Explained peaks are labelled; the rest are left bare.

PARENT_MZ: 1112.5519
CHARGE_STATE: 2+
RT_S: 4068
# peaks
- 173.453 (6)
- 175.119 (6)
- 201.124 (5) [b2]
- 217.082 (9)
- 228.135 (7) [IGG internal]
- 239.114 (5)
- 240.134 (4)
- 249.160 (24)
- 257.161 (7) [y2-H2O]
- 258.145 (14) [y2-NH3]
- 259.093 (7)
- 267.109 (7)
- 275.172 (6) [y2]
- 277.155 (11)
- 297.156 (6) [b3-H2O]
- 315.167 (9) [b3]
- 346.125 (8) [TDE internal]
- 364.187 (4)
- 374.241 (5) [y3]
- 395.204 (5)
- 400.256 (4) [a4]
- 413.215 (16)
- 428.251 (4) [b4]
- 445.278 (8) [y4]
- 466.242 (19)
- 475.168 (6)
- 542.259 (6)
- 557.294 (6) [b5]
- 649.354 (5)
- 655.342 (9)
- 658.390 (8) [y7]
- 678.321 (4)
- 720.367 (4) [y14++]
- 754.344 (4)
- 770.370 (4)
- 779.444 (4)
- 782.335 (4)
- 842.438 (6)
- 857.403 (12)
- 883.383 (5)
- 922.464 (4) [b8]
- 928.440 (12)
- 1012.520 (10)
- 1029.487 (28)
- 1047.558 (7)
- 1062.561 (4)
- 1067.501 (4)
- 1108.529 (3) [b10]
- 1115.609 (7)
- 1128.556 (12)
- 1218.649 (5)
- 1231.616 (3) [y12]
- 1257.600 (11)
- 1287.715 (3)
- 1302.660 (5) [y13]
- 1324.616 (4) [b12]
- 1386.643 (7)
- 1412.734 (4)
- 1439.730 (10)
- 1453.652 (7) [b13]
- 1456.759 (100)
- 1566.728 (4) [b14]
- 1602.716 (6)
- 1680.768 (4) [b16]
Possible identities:
#1 VTNIEVEHADTDEIGGVAVQK (0.90)
Chemical formula: C94H154N26O36 | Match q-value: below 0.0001 | Protein match: FMN-binding domain protein (HMPREF0397_0299, D5RAR4) | Location: 64-84 | Protein's organism: Fusobacterium nucleatum

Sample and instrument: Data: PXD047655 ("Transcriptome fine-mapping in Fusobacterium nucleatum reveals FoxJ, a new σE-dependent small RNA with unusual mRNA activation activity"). Material from Fusobacterium nucleatum subsp. nucleatum ATCC 23726 was analysed. enzyme=trypsin. MS2 spectra: HCD, acquired on Orbitrap Fusion.